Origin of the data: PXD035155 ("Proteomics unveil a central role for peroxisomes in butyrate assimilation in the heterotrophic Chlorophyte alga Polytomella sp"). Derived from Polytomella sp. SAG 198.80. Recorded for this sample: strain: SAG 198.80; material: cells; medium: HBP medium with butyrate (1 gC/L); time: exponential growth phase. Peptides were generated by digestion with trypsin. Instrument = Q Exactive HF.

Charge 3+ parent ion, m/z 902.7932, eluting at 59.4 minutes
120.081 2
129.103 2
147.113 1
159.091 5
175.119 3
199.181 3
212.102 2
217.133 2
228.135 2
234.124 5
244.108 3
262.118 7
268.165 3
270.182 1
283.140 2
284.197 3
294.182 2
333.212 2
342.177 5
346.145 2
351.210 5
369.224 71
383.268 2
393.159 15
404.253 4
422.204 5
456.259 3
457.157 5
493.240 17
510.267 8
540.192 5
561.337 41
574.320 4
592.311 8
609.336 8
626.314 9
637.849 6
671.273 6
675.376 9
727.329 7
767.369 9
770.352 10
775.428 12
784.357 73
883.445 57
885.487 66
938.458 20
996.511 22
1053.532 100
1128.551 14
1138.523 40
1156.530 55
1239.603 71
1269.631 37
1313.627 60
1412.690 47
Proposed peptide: IIGVTDPEDDTIVVWGLVGENDPPR
Confidence: 0.90
Other contenders: n/a
Modifications: none | Elemental formula: C120H188N30O41 | Monoisotopic mass: 2705.3548 Da | Share of listed intensity explained: 51% | Cleavages seen: 11 of 24 | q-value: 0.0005 | Measured neutral mass: 2705.358 Da | Residues the ladder does not order: I1-G3, T5-T11, L17-V18, E20-D22
Interpreted peaks: 1053.532: y10 | 784.357: y7 | 369.224: y3 | 1239.603: y11 | 1156.530: b11 | 1138.523: b11-H2O | 1269.631: b12 | 996.511: y9 | 727.329: y6 | 457.157: int(DPED) | 159.091: Imm-W | 175.119: y1 | 284.197: b3 | 199.181: a2 | 244.108: int(WG) | 456.259: int(VWGL) | 383.268: b4 | 270.182: int(IGV)